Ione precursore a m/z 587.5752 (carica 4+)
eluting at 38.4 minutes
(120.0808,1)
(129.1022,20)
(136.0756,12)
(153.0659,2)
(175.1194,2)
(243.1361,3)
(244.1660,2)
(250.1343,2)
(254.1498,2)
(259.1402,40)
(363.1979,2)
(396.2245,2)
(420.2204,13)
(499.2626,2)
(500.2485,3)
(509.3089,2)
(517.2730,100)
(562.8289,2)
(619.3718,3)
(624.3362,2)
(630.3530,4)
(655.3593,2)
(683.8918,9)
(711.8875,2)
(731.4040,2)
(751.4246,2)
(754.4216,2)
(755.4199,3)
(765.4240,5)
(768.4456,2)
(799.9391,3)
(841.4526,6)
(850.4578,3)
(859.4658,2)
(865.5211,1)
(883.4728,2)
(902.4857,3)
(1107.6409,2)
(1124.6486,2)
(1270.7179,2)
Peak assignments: 136.0756 imm(Y); 175.1194 y1; 243.1361 internal-IE; 250.1343 y5-H2O++; 259.1402 y5++; 363.1979 y3; 396.2245 internal-PLNA; 420.2204 y4; 499.2626 y5-H2O; 500.2485 y5-NH3; 509.3089 internal-PLNAI; 517.2730 y5; 562.8289 b10++; 619.3718 b11++; 624.3362 internal-PLNAID; 630.3530 y6; 655.3593 b6; 683.8918 b12++; 731.4040 y7; 751.4246 b7-NH3; 765.4240 b13++; 768.4456 b7; 799.9391 b14-H2O++; 850.4578 b15-H2O++; 859.4658 b15++; 883.4728 b8; 1124.6486 b10
Possible peptides:
- MKPLNAIDKIIEYSTIPGTSR (confidence 98%)
Mods: none | Theoretical neutral mass: 2346.2617 Da | Precursor mass error: +4.2 ppm | Bonds covered: 13 of 20 | Protein: Peptidase M15B and M15C DD-carboxypeptidase VanY/endolysin (Celly_0615, F0RAQ7) | Organism: Cellulophaga lytica | Measured neutral mass: 2346.272 Da | Residues whose order the peaks leave open: M1-A6, K9-I10, T19-S20

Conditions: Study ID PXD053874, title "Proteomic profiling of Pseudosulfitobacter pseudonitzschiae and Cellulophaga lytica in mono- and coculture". The study covers Cellulophaga lytica and Pseudosulfitobacter pseudonitzschiae. Recorded for this sample: material: cells from agar colonies; medium: RMAR agar (1.2% agar). The proteins underwent trypsin digestion. The mass spectrometer used was Orbitrap Exploris 480, with HCD as the fragmentation method.